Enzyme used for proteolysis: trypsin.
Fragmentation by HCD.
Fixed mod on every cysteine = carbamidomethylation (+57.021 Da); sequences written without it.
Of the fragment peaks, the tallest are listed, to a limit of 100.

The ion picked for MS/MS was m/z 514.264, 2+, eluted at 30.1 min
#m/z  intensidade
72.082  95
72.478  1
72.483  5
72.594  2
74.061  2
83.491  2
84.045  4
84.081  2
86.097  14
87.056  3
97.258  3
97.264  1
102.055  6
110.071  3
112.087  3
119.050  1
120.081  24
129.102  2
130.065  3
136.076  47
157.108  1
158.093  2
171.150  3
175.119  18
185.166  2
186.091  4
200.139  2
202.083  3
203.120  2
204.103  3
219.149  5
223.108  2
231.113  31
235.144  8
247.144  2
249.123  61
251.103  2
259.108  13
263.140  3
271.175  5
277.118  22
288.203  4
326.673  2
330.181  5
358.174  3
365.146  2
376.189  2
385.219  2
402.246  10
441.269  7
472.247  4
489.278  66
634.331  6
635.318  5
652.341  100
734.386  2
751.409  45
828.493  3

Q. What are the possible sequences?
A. EFVYSNLR
Confidence: high

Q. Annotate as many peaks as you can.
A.
175.119: y1
288.203: y2
402.246: y3
489.278: y4
652.341: y5
326.673: y5^2
751.409: y6
277.118: b2
376.189: b3
157.108: y1-H2O
158.093: y1-NH3
271.175: y2-NH3
385.219: y3-NH3
472.247: y4-NH3
634.331: y5-H2O
635.318: y5-NH3
734.386: y6-NH3
259.108: b2-H2O
358.174: b3-H2O
102.055: a1
249.123: a2
202.083: internal SN
219.149: internal FV-CO
223.108: internal YS-CO
235.144: internal VY-CO
247.144: internal FV
251.103: internal YS
263.140: internal VY
365.146: internal YSN
72.082: immonium V
84.045: immonium E-H2O
86.097: immonium L/I
87.056: immonium N
112.087: immonium R-NH3
120.081: immonium F
136.076: immonium Y

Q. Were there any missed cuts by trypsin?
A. No.